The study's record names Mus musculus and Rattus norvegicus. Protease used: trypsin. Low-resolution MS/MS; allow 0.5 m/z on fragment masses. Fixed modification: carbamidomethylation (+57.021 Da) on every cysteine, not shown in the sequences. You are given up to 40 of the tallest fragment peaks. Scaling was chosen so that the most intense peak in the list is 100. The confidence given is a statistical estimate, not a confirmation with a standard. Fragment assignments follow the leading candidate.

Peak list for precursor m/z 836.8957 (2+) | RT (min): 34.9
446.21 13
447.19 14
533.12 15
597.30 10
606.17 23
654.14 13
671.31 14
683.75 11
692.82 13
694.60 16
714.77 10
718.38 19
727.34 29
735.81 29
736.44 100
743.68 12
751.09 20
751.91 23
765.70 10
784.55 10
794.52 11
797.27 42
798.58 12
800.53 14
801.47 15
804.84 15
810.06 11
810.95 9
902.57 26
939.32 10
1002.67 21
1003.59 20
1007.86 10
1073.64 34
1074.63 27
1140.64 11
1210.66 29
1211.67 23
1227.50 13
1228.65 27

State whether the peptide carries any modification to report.
No.

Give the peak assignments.
1073.64 [y11], 1210.66 [y12], 1074.63 [y11 M+1], 1211.67 [y12 M+1], 606.17 [y12²⁺], 1002.67 [y10], 533.12 [y5], 800.53 [y8], 671.31 [b6], 446.21 [y4], 1227.50 [b12], 743.68 [y7], 1140.64 [b11]

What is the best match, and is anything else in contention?
SDPYHATTGPLSPSKD (prob. 0.99)